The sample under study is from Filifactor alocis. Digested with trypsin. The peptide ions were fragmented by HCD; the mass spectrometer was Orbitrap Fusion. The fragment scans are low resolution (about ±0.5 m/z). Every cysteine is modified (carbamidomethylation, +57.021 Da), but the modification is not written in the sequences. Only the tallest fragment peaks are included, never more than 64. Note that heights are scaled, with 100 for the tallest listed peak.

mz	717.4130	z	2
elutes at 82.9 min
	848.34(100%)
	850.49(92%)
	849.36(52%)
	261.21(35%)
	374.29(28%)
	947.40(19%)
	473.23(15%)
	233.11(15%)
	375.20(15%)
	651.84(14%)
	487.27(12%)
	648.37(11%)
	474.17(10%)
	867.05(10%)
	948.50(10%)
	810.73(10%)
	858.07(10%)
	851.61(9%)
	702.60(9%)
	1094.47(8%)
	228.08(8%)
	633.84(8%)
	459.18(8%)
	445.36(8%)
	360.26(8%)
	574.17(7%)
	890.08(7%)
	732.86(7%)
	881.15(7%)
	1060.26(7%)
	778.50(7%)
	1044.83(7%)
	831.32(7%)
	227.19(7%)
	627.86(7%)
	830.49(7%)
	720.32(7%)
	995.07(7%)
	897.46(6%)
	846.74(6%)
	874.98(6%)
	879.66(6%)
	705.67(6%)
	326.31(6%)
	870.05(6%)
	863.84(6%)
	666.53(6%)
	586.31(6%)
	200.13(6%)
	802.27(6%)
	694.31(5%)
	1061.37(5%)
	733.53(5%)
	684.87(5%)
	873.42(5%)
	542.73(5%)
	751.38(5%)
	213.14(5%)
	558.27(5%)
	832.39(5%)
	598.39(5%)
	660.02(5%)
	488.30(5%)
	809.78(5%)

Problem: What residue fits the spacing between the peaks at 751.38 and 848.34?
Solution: The distance between the peaks is 96.96, which fits the residue mass of proline (P), 97.05.

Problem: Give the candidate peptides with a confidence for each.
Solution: {"LFLLVPGYGAQGAK": "confident, 99%"}

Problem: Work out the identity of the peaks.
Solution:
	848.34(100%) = y9
	850.49(92%) = ?
	849.36(52%) = y9 iso1
	261.21(35%) = b2
	374.29(28%) = b3
	947.40(19%) = y10
	473.23(15%) = ?
	233.11(15%) = a2
	375.20(15%) = ?
	651.84(14%) = ?
	487.27(12%) = b4
	648.37(11%) = ?
	474.17(10%) = y5
	867.05(10%) = ?
	948.50(10%) = y10 iso1
	810.73(10%) = ?
	858.07(10%) = ?
	851.61(9%) = ?
	702.60(9%) = ?
	1094.47(8%) = ?
	228.08(8%) = ?
	633.84(8%) = ?
	459.18(8%) = a4
	445.36(8%) = ?
	360.26(8%) = ?
	574.17(7%) = ?
	890.08(7%) = ?
	732.86(7%) = ?
	881.15(7%) = ?
	1060.26(7%) = ?
	778.50(7%) = ?
	1044.83(7%) = ?
	831.32(7%) = y9-NH3
	227.19(7%) = ?
	627.86(7%) = ?
	830.49(7%) = ?
	720.32(7%) = ?
	995.07(7%) = ?
	897.46(6%) = ?
	846.74(6%) = ?
	874.98(6%) = ?
	879.66(6%) = ?
	705.67(6%) = ?
	326.31(6%) = ?
	870.05(6%) = ?
	863.84(6%) = ?
	666.53(6%) = ?
	586.31(6%) = b5
	200.13(6%) = y2-H2O
	802.27(6%) = ?
	694.31(5%) = y7
	1061.37(5%) = ?
	733.53(5%) = ?
	684.87(5%) = ?
	873.42(5%) = ?
	542.73(5%) = ?
	751.38(5%) = y8
	213.14(5%) = ?
	558.27(5%) = a5
	832.39(5%) = ?
	598.39(5%) = ?
	660.02(5%) = ?
	488.30(5%) = b4 iso1
	809.78(5%) = ?

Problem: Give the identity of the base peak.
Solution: Peak m/z 848.34 -> y9: the last 9 residues (PGYGAQGAK), charge 1+.